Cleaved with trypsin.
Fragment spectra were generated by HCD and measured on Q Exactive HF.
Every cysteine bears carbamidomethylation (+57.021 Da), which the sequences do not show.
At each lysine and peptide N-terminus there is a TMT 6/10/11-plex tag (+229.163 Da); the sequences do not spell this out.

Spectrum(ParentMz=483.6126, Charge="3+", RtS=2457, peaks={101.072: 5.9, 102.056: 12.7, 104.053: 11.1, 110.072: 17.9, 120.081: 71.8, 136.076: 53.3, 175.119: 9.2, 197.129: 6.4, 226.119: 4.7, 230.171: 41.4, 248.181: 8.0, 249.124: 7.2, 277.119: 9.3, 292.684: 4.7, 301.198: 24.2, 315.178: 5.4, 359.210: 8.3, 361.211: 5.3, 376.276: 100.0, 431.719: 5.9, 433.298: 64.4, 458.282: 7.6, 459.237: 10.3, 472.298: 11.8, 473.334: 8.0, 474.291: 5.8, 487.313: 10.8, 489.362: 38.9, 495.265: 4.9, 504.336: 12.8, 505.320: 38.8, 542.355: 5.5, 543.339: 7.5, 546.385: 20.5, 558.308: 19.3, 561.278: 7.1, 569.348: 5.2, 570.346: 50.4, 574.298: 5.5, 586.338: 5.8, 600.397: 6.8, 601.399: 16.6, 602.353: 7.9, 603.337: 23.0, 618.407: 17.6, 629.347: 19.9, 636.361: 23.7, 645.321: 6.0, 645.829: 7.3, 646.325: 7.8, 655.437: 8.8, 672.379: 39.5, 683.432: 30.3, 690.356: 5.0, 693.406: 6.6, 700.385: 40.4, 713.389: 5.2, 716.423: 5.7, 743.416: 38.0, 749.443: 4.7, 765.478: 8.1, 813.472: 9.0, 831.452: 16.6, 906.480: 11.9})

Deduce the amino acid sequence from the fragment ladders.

For the precursor at m/z 483.6126 in charge state 3+, the neutral mass is 1447.816 Da.

Start at 19.018 (water plus a proton) and follow the y series from the C-terminus:
y1 376.276: +357.258 = K(+229.16)
y2 505.320: +129.044 = E
y3 636.361: +131.041 = M
y4 749.443: +113.082 = L/I
How far from the last y ion to MH+? 699.38 = a gap, left open

From a start of one proton (1.007), the b ions read from the N-terminal end:
b2 459.237: +458.230 = a gap that could be D + N, after taking off the terminal +229.16
b3 558.308: +99.071 = V
b4 629.347: +71.039 = A
b5 700.385: +71.038 = A
b6 813.472: +113.087 = L/I
(MH+ - H2O) less the final b ion: 617.34 = a gap, left open

So far the sequence reads (458.230 Da)VAALMEK, with masses in place of the unread parts. Leu and Ile weigh the same, so both are written L.

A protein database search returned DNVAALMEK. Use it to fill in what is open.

458.230 Da is (tmt)-DN, whose residues add up to 458.233.
The peptide's calculated mass is 1447.811 Da.

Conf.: 99%
Marked peaks: E immonium = 102.056, M immonium = 104.053, tag ion = 230.171, y1 = 376.276, b2 = 459.237, y2-H2O = 487.313, y2 = 505.320, b3 = 558.308, b4 = 629.347, y3 = 636.361, b5 = 700.385, y4 = 749.443, b6 = 813.472